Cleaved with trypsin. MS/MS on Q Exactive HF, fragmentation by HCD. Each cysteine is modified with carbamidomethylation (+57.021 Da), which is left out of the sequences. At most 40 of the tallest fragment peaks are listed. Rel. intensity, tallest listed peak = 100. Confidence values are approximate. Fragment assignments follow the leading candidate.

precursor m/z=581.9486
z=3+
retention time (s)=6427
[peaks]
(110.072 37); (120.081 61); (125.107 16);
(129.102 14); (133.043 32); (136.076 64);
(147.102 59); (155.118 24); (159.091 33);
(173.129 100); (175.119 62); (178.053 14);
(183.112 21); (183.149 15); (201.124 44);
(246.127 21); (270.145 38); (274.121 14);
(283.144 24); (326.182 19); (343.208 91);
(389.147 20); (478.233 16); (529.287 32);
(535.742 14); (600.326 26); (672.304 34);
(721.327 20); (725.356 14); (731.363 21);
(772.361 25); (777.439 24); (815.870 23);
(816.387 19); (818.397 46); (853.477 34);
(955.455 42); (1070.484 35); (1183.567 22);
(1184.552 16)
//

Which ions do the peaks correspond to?
imm. H = 110.072, imm. C(cam) = 133.043, imm. W = 159.091, a_2 = 173.129, y_1 = 175.119, b_2-H2O = 183.112, b_2 = 201.124, int. LC-CO = 246.127, b_3-H2O = 270.145, int. LC = 274.121, y_3-NH3 = 326.182, y_3 = 343.208, int. CLD = 389.147, y_8++ = 478.233, y_4 = 529.287, y_9++ = 535.742, y_5 = 600.326, y_11++ = 672.304, y_6 = 731.363, y_13++ = 772.361, y_14++ = 815.870, y_7 = 818.397, y_8 = 955.455, y_9 = 1070.484, y_10 = 1183.567

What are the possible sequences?
LSSLCLDHSMAWPAR
How sure: 0.99
Could also be: nothing close